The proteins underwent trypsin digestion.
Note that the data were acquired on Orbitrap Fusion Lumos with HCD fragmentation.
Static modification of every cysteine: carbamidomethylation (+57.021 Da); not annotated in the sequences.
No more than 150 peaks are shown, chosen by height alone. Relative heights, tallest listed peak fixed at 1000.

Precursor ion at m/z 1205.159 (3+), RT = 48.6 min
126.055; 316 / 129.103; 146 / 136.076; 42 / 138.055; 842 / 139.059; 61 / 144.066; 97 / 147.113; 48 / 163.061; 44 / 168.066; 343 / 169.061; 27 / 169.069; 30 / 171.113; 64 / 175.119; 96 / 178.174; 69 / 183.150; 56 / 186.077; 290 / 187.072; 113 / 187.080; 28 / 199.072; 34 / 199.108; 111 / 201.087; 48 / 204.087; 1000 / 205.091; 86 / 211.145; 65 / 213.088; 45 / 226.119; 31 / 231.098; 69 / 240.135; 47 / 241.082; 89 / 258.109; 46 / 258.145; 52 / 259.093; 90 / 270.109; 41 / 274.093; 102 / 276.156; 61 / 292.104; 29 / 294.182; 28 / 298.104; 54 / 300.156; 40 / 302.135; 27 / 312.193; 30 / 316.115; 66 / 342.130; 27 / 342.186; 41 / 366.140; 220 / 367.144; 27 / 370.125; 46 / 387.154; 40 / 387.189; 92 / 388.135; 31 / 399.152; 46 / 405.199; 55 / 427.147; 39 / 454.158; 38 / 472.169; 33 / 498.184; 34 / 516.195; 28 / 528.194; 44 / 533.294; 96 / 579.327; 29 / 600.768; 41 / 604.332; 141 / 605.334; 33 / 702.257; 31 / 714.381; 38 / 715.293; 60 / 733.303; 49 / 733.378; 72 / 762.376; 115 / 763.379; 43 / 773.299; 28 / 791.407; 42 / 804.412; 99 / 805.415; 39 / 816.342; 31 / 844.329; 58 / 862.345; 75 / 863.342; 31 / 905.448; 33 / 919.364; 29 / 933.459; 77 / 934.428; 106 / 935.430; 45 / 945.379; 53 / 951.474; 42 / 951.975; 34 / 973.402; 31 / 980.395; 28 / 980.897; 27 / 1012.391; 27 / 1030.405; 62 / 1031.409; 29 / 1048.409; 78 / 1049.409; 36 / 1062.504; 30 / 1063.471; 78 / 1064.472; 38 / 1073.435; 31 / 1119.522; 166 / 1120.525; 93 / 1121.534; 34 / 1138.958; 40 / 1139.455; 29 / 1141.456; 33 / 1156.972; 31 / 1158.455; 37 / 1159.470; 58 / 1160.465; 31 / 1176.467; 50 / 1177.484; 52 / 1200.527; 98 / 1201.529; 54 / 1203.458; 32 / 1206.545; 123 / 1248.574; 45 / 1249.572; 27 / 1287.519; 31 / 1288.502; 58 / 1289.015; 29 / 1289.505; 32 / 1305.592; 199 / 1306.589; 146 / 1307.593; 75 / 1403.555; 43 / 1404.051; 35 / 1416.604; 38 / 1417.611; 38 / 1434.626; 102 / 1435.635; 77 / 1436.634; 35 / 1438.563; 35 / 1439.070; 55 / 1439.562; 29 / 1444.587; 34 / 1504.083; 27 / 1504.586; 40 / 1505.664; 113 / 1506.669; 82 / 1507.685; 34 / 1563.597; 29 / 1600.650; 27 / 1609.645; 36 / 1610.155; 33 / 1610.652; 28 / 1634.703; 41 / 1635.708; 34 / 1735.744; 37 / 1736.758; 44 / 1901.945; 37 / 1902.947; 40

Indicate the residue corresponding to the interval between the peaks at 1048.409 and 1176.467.
The gap amounts to 128.058; the matching residue is glutamine (Q) at residue mass 128.059.

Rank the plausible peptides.
EGSSEKDEGEQEEEEGETEAEGEGEEAEAKEEK (confidence 99%)

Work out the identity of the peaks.
1305.592 (y(12)), 1119.522 (y(10)), 1306.589 (y(12) M+1), 129.103 (y(1)-H2O), 604.332 (y(5)), 1505.664 (y(14)), 187.072 (b(2)), 1434.626 (y(13)), 804.412 (y(7)), 533.294 (y(4)), 1120.525 (y(10) M+1), 387.189 (y(3)-H2O), 1506.669 (y(14) M+1), 1048.409 (b(10)), 933.459 (y(8)), 1435.635 (y(13) M+1), 1307.593 (y(12) M+2), 862.345 (b(8)), 733.378 (y(6)), 316.115 (internal EGE), 1030.405 (b(10)-H2O), 276.156 (y(2)), 715.293 (b(7)-H2O), 844.329 (b(8)-H2O), 405.199 (y(3)), 298.104 (internal EGE-H2O), 258.145 (y(2)-H2O), 1176.467 (b(11)), 733.303 (b(7)), 147.113 (y(1)), 370.125 (internal EEE-H2O), 258.109 (internal AEG), 1736.758 (y(16) M+1), 1634.703 (y(15)), 387.154 (internal EQE), 805.415 (y(7) M+1), 1416.604 (y(13)-H2O), 1417.611 (y(13)-H2O M+1), 1158.455 (b(11)-H2O), 1735.744 (y(16)), 1049.409 (b(10) M+1), 1436.634 (y(13) M+2), 1121.534 (y(10) M+2), 1635.708 (y(15) M+1), 1507.685 (y(14) M+2), 605.334 (y(5) M+1), 472.169 (b(5)-H2O), 863.342 (b(8) M+1), 388.135 (internal EEE), 1062.504 (y(9)), 1031.409 (b(10)-H2O M+1), 1563.597 (b(14)), 919.364 (b(9)), 516.195 (b(10)-NH3++), 773.299 (b(14)-H2O++), 169.061 (b(2)-H2O), 302.135 (internal TEA)